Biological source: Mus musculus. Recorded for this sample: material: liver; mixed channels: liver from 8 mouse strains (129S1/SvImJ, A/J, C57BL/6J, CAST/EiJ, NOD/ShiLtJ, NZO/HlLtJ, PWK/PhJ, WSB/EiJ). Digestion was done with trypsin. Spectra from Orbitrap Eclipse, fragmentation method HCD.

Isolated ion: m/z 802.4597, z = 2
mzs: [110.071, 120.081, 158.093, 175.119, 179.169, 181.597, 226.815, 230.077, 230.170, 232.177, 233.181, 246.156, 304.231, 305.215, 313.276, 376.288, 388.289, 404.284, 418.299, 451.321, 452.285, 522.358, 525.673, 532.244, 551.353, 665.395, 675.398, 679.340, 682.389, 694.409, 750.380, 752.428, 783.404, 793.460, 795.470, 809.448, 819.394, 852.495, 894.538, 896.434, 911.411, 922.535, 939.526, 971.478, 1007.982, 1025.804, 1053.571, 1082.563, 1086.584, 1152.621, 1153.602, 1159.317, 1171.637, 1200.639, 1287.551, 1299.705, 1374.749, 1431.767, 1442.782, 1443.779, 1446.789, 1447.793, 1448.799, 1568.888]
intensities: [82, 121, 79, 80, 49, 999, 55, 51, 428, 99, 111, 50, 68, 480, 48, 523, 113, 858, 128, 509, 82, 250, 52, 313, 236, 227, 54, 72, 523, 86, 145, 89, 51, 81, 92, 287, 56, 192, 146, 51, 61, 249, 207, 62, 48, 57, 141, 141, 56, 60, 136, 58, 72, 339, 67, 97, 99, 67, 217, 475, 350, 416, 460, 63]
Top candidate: (+304.21)-VFNSGIC(+57.02)AK(+304.21) [confident]
PTMs: a TMTpro tag on the N-terminus, carbamidomethylation on C7 and a TMTpro tag on K9
Explained intensity: 48%
Cleavages seen: 8 of 8
Source protein: GTPase IMAP family member 4 (Gimap4, Q99JY3)
Location: 55-63
Measured neutral mass: 1602.905 Da
Peaks accounted for: 120.081 (imm(F)); 305.215 (tag ion); 376.288 (a1); 404.284 (b1); 451.321 (y1); 522.358 (y2); 551.353 (b2); 665.395 (b3); 682.389 (y3); 752.428 (b4); 793.460 (prec-H2O^2); 795.470 (y4); 809.448 (b5); 852.495 (y5); 894.538 (a6); 922.535 (b6); 939.526 (y6); 1053.571 (y7); 1082.563 (b7); 1153.602 (b8); 1200.639 (y8)